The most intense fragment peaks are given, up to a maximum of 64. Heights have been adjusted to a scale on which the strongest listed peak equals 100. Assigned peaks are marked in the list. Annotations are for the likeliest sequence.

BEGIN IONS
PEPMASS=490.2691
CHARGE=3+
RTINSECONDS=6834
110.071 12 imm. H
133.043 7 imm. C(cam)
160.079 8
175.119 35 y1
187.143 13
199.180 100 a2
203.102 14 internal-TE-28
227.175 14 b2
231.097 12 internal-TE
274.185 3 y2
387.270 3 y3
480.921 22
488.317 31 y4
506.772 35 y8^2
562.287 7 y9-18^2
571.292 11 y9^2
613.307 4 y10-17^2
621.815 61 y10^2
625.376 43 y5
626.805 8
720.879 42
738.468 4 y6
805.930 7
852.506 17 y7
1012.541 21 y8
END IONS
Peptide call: LLTEC[+57.0215]NLHTIVR, 99%
PTMs: carbamidomethylation on C5 | Calculated mass: 1467.7868 Da | Mass error: -0.9 ppm | Intensity explained: 81% | Bonds covered: 10 of 11 | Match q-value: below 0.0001 | Source protein: site-specific DNA-methyltransferase (adenine-specific) (hsdM, Q88DS8) | Location: 339-350 | Organism: Pseudomonas putida | Observed mass: 1467.785 Da

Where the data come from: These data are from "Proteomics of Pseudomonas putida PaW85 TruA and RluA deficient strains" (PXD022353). The sample material stems from Pseudomonas putida KT2440. Recorded for this sample: strain: PaW85 (KT2440 isogenic); material: whole cells; genotype: rluA deletion; medium: M9 glucose + casamino acids; time: mid-log phase. Digestion enzyme: trypsin. MS used: LTQ Orbitrap XL.